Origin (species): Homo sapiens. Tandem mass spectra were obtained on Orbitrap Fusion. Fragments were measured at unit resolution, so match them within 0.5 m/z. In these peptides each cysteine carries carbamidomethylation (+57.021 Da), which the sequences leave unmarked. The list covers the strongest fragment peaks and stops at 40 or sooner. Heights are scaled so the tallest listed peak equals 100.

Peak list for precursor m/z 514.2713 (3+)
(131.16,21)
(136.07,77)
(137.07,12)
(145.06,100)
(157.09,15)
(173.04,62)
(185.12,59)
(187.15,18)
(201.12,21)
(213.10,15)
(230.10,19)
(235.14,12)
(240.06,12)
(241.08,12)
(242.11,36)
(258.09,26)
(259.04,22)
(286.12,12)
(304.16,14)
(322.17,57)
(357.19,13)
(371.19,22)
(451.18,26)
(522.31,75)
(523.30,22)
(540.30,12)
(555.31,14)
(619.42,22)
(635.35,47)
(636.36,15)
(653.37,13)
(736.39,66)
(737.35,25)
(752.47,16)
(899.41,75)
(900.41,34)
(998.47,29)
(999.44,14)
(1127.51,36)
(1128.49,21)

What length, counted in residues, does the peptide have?
Residues: 13.

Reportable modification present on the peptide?
Yes, record a heavy SILAC label on R13.

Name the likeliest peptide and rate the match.
TALQEVYTLAEHR(+10)
P(correct): 0.99
Runners-up: none found

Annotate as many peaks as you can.
136.07 = immonium Y; 145.06 = a2; 173.04 = b2; 185.12 = y1; 258.09 = a3; 286.12 = b3; 304.16 = y2-H2O; 322.17 = y2; 451.18 = y3; 522.31 = y4; 523.30 = y4 isotope; 555.31 = y9-H2O++; 619.42 = y10-H2O++; 635.35 = y5; 636.36 = y5 isotope; 736.39 = y6; 737.35 = y6 isotope; 899.41 = y7; 900.41 = y7 isotope; 998.47 = y8; 999.44 = y8 isotope; 1127.51 = y9; 1128.49 = y9 isotope

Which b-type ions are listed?
b2 and b3.